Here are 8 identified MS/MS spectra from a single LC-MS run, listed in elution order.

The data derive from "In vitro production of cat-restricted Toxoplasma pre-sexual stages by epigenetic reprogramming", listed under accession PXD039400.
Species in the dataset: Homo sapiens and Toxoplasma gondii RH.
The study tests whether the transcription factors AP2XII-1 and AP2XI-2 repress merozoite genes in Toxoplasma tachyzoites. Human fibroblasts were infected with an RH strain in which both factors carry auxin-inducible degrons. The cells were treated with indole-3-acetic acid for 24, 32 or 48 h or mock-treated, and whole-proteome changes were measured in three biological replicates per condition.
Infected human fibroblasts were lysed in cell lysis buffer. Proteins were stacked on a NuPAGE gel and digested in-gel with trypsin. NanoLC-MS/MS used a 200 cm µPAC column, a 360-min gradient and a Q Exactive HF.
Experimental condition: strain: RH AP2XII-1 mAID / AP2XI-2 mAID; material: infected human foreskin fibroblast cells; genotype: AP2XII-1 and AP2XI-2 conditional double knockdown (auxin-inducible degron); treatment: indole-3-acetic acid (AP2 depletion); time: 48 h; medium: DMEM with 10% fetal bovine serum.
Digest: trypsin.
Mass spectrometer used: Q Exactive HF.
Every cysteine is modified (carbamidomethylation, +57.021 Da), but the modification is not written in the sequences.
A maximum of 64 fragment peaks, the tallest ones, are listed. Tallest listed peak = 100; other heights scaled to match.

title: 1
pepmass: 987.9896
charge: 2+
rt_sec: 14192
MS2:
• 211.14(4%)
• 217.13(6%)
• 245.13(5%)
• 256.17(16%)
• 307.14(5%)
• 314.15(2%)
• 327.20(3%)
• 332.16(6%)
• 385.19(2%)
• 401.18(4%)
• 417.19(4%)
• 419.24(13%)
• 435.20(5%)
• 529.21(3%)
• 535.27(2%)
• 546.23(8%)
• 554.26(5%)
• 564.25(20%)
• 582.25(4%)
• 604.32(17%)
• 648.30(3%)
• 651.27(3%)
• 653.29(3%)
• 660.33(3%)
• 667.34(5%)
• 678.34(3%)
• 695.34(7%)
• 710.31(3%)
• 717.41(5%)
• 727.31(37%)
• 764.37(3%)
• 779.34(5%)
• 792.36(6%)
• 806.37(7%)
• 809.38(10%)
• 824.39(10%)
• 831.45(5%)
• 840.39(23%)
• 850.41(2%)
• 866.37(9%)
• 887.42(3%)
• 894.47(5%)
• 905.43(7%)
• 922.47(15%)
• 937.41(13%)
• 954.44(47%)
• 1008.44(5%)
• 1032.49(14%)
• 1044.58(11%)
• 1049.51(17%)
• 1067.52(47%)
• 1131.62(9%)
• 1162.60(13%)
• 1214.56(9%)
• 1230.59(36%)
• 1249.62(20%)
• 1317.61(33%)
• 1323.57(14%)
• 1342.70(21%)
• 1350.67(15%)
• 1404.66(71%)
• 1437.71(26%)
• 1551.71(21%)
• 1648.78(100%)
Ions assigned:
mz,ion
307.14,y2 +CK
435.20,y3 +Q
564.25,y4 +E
727.31,y5 +Y
840.39,y6 +L
954.44,y7 +N
1067.52,y8 +L
1230.59,y9 +Y
1317.61,y10 +S
1404.66,y11 +S
1551.71,y12 +F
1648.78,y13 +P
256.17,b3 +AAL
327.20,b4 +A
417.19,y3-H2O
546.23,y4-H2O
937.41,y7-NH3
1049.51,y8-H2O
217.13,int. PF-CO
245.13,int. PF
314.15,int. PFS-H2O
332.16,int. PFS
695.34,int. PFSSYL
Best candidate: AALAPFSSYLNLYEQCK (high)
Precursor mass error: +4.5 ppm | Source protein: Putative vacuolar ATP synthase subunit d (BN1205_075430, A0A125YPI3) | Position in protein: 288-304 | Measured neutral mass: 1973.965 Da | Stretches of unproven order: A1-L3, C16-K17

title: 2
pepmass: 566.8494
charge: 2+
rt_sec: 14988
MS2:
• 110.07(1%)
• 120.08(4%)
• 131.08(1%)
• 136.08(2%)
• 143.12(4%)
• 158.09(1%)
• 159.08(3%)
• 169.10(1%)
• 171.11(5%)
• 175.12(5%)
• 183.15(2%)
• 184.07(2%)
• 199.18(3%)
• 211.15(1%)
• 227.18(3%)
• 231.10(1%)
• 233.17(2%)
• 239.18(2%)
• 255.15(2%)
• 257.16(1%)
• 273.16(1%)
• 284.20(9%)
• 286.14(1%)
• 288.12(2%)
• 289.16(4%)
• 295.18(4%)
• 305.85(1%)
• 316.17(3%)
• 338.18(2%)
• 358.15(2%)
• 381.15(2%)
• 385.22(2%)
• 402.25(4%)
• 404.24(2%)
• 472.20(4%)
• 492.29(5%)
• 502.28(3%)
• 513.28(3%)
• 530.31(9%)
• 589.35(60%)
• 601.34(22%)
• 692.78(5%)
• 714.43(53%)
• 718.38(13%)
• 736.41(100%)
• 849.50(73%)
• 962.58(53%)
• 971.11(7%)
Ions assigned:
mz,ion
175.12,y1 +R
492.29,y4 +AFV
589.35,y5 +P
295.18,y5^2+
736.41,y6 +F
849.50,y7 +L
962.58,y8 +L
171.11,b2 +AV
284.20,b3 +L
158.09,y1-NH3
257.16,y2-NH3
143.12,a2
169.10,int. PA
199.18,int. LL-CO
227.18,int. LL
316.17,int. FPA
120.08,Imm-F
Best candidate: AVLLFPAFVR (high)
Precursor mass error: +3.3 ppm | Measured neutral mass: 1131.684 Da | Stretches of unproven order: A1-V2, A7-V9

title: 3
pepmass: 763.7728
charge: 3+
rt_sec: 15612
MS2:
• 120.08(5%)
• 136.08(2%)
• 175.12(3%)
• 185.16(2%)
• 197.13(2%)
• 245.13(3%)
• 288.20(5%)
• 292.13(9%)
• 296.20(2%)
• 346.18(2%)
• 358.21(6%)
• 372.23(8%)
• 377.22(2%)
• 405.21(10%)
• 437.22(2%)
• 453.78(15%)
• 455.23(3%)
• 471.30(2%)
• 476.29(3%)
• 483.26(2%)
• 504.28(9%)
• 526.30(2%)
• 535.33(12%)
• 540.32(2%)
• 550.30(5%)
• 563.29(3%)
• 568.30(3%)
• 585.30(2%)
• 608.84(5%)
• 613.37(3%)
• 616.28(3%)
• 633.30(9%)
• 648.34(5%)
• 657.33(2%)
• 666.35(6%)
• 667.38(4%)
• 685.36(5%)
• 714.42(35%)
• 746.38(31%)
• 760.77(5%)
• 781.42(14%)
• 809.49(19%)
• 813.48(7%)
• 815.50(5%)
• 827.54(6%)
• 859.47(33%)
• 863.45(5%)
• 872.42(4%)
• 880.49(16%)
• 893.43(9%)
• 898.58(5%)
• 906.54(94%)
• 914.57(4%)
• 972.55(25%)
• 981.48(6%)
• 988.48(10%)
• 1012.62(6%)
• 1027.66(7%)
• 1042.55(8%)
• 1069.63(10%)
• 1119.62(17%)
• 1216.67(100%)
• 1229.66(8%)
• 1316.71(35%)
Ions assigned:
mz,ion
372.23,y4
613.37,y6 +LQ
809.49,y8 +PV
906.54,y9 +P
453.78,y9^2+
292.13,b3 +SGF
405.21,b4 +L
504.28,b5 +V
483.26,y5-NH3
377.22,a4
476.29,a5
296.20,int. VPV
455.23,int. PVGGGS
535.33,int. PPVLQ
120.08,Imm-F
Best candidate: SGFLVPVGGGSIVNVPPVLQPAGK (fairly high)
Precursor mass error: +3.2 ppm | Source protein: Protein kinase (Incomplete catalytic triad) (BN1205_021530, B6KDU5) | Position in protein: 149-172 | Measured neutral mass: 2288.297 Da | Stretches of unproven order: S1-F3, P6-V15, P17-V18, L19-Q20, P21-K24

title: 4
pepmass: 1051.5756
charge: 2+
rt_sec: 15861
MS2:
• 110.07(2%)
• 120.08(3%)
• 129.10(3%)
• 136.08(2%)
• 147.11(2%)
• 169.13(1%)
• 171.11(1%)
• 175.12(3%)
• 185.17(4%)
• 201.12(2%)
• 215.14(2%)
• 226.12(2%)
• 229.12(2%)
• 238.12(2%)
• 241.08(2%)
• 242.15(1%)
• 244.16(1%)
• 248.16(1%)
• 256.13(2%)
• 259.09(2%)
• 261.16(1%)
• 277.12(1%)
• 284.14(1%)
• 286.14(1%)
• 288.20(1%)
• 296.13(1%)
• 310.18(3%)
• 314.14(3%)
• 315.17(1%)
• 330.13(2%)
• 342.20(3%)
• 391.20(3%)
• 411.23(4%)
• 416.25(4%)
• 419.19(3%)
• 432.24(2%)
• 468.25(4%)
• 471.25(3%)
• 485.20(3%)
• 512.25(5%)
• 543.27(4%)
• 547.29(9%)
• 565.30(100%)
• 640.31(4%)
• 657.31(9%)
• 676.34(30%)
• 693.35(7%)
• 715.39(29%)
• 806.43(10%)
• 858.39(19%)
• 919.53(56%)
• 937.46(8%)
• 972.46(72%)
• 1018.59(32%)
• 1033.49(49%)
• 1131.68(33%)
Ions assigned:
mz,ion
147.11,y1 +K
310.18,y2 +Y
411.23,y3 +T
468.25,y4 +G
565.30,y5 +P
693.35,y6 +Q
806.43,y7 +L
919.53,y8 +L
1018.59,y9 +V
1131.68,y10 +L
342.20,b3 +LVE
471.25,b4 +E
657.31,b6 +AD
858.39,b8 +SN
129.10,y1-H2O
547.29,y5-H2O
676.34,y6-NH3
185.17,a2
201.12,int. VE-CO
226.12,int. QP
229.12,int. VE
238.12,int. PGT-H2O
241.08,int. EE-H2O
242.15,int. LQ
256.13,int. PGT
259.09,int. EE
315.17,int. SNL
330.13,int. EEA
136.08,Imm-Y
Best candidate: LVEEADSNLLVLLQPGTYK (high)
Precursor mass error: +2.8 ppm | Source protein: Putative transmembrane protein (BN1205_044930, B9QFF3) | Position in protein: 1289-1307 | Measured neutral mass: 2101.137 Da | Stretches of unproven order: L1-E3, A5-D6, S7-N8

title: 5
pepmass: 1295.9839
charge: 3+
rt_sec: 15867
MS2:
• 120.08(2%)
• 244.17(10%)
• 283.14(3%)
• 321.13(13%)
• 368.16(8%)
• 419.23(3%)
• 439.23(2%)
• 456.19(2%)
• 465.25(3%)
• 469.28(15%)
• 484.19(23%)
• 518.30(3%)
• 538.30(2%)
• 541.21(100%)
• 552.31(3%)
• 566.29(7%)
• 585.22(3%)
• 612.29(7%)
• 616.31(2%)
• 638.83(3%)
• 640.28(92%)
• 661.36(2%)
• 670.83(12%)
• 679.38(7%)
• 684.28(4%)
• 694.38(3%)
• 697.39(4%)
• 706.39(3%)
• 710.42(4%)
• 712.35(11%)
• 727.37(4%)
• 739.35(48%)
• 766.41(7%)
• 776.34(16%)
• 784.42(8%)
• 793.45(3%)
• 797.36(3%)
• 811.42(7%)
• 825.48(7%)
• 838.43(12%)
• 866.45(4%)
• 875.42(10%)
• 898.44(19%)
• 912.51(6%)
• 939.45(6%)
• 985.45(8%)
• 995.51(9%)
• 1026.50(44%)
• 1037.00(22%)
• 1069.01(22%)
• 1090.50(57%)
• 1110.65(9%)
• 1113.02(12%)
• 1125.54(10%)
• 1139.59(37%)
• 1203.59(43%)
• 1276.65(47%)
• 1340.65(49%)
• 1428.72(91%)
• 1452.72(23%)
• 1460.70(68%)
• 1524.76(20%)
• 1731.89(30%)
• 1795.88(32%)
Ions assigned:
mz,ion
244.17,y2 +PK
469.28,y4 +PQ
616.31,y5 +M(ox)
776.34,y6 +C
875.42,y7 +V
1090.50,y9 +SQ
1203.59,y10 +L
1340.65,y11 +H
670.83,y11^2+
727.37,y12^2+ +L
1795.88,y16
898.44,y16^2+
1069.01,y19^2+ +PED
1460.70,y27^2+
1524.76,y28^2+ +K
321.13,b2 +(ac)-MF
484.19,b3 +Y
541.21,b4 +G
640.28,b5 +V
739.35,b6 +V
552.31,y5-CH4SO
712.35,y6-CH4SO
811.42,y7-CH4SO
1026.50,y9-CH4SO
1139.59,y10-CH4SO
1276.65,y11-CH4SO
1731.89,y16-CH4SO
866.45,y16-CH4SO^2+
1428.72,y27-CH4SO^2+
766.41,b14-H2O^2+
456.19,a3
612.29,a5
283.14,int. PGQ
368.16,int. FYG
419.23,int. YGVV
585.22,int. PEDGGE
120.08,Imm-F
Best candidate: (ac)-MFYGVVVKPGQTVTLSPEDGGEVLHLSQVCM(ox)PQPK (high)
Precursor mass error: +3.8 ppm | Source protein: 46 kDa FK506-binding nuclear protein, putative (BN1205_073950, B6KBN3) | Position in protein: 1-35 | Measured neutral mass: 3884.930 Da | Stretches of unproven order: M1-F2, P9-S16, P17-D19, G20-V23, S27-Q28, P32-Q33, P34-K35

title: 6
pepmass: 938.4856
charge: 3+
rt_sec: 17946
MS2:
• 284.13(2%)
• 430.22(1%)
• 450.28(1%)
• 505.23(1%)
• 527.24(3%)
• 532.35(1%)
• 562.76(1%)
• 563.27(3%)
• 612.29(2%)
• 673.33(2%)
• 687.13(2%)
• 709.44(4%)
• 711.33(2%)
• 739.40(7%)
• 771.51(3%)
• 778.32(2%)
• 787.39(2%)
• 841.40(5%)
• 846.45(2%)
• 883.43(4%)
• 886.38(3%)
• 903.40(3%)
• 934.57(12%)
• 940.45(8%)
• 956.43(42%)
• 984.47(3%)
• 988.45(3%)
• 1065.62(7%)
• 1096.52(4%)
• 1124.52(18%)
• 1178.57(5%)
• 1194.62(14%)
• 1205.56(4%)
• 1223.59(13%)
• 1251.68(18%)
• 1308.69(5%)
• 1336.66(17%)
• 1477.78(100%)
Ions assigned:
mz,ion
771.51,y7
934.57,y8 +Y
1065.62,y9 +M
1251.68,y11 +GE
1477.78,y13 +PE
739.40,y13^2+
841.40,b8
956.43,b9 +D
527.24,b10^2+ +P
1124.52,b11 +A
562.76,b11^2+
1223.59,b12 +V
612.29,b12^2+
1336.66,b13 +L
940.45,b18^2+
1178.57,b22^2+
1205.56,b12-H2O
1096.52,a11
284.13,int. PAD
Best candidate: ASRPCTPADPAVLPEGEMYTVLLGLR (fairly high)
Precursor mass error: +3.5 ppm | Source protein: Uncharacterized protein (BN1205_081170, B9QES7) | Position in protein: 170-195 | Measured neutral mass: 2812.435 Da | Stretches of unproven order: A1-A8, P14-E15, G16-E17, T20-L22, L23-R26

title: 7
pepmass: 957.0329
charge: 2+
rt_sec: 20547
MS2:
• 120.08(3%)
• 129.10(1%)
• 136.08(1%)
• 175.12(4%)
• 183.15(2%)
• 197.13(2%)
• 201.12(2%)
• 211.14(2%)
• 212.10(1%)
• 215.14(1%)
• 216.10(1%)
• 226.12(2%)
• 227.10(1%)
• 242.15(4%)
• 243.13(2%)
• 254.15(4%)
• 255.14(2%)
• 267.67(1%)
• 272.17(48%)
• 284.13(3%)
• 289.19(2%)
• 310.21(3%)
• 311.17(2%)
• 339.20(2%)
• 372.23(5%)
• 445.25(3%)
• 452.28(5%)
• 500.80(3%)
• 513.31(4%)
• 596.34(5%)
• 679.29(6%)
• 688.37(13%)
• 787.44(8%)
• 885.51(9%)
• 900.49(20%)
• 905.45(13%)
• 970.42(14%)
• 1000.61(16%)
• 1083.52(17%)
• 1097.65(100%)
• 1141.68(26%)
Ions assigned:
mz,ion
175.12,y1 +R
272.17,y2 +P
688.37,y6
787.44,y7 +V
1141.68,y10 +QLL
513.31,b5
255.14,y2-NH3
254.15,b3-H2O
Best candidate: ASLQLMQQLLVSTLDPR (fairly high)
Precursor mass error: +3.2 ppm | Source protein: HEAT repeat-containing protein (BN1205_012790, B9PYG8) | Position in protein: 13-29 | Measured neutral mass: 1912.051 Da | Stretches of unproven order: A1-L5, M6-Q7, Q8-L10, S12-D15

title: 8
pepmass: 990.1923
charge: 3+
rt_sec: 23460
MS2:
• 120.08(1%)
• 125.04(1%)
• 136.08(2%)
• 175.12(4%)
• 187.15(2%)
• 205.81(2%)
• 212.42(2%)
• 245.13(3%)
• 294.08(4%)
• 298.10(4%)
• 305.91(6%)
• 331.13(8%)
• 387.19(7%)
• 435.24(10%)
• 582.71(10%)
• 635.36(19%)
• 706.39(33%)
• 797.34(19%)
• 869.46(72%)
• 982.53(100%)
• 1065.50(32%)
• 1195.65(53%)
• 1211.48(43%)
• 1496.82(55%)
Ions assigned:
mz,ion
175.12,y1 +R
435.24,y3 +YP
635.36,y5 +TV
706.39,y6 +A
869.46,y7 +Y
982.53,y8 +L
1195.65,y10 +NV
1496.82,y13 +TSL
136.08,Imm-Y
Best candidate: DTQGEELLSTLTAITSLNVLYATVYPR (fairly high)
Precursor mass error: +3.7 ppm | Source protein: Uncharacterized protein (BN1205_070140, A0A125YG06) | Position in protein: 632-658 | Measured neutral mass: 2967.555 Da | Stretches of unproven order: D1-I14, T15-L17, N18-V19, T23-V24, Y25-P26